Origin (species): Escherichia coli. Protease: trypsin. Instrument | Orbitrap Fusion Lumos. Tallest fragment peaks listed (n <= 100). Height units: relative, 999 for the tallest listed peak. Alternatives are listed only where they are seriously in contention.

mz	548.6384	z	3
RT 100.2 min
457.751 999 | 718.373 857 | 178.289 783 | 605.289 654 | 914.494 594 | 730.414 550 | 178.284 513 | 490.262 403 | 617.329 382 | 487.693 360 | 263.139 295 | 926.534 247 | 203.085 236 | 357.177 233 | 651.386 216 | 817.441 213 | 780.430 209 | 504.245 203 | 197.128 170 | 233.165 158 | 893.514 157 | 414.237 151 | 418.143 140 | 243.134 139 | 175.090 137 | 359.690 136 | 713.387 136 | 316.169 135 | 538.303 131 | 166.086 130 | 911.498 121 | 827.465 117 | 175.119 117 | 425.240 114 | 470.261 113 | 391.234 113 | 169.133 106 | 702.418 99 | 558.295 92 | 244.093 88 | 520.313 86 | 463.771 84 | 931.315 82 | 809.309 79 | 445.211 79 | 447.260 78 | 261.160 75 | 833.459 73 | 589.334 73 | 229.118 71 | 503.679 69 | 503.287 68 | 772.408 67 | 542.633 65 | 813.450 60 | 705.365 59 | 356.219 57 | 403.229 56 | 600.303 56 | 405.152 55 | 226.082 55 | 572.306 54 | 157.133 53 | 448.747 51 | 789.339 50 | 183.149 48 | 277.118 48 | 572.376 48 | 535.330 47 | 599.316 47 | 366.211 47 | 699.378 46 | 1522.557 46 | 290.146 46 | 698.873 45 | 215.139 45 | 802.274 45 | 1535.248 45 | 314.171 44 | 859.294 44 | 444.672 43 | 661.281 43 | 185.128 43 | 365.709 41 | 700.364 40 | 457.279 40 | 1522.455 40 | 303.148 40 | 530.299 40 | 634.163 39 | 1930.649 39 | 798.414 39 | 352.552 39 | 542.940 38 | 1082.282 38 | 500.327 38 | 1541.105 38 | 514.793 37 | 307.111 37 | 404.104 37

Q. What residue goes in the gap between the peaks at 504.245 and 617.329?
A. The observed gap, 113.084, agrees with the residue mass of leucine or isoleucine (L/I), 113.084.

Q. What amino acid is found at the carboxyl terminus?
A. R, that is, arginine.

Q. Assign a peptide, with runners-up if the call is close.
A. FINELLPVIDSLDR - confident

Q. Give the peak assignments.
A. internal PV-CO = 169.133, y1 = 175.119, internal PV = 197.128, internal EL-CO = 215.139, internal NE-H2O = 226.082, internal ID = 229.118, a2 = 233.165, internal EL = 243.134, internal NE = 244.093, b2 = 261.160, y2 = 290.146, y5(2+) = 303.148, internal ELL = 356.219, internal INE = 357.177, y6(2+) = 359.690, y3 = 403.229, internal PVID = 425.240, y8-H2O(2+) = 448.747, y8(2+) = 457.751, internal INEL = 470.261, y4 = 490.262, b4 = 504.245, prec-H2O(3+) = 542.633, a5 = 589.334, b5-H2O = 599.316, b5-NH3 = 600.303, y5 = 605.289, b5 = 617.329, y6-H2O = 700.364, a6 = 702.418, b6-NH3 = 713.387, y6 = 718.373, b6 = 730.414, y7 = 817.441, b7 = 827.465, y8 = 914.494, b8 = 926.534

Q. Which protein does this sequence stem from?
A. Protein GrpE (grpE, Q7ABI1), residues 91 to 104.

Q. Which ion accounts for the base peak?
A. The ion at m/z 457.751 is y8(2+), corresponding to the last 8 residues (PVIDSLDR), charge 2+.

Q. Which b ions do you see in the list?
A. b2, b4, b5, b6, b7 and b8.

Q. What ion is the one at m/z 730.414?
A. What appears at m/z 730.414 is b6, namely the first 6 residues (FINELL), charge 1+.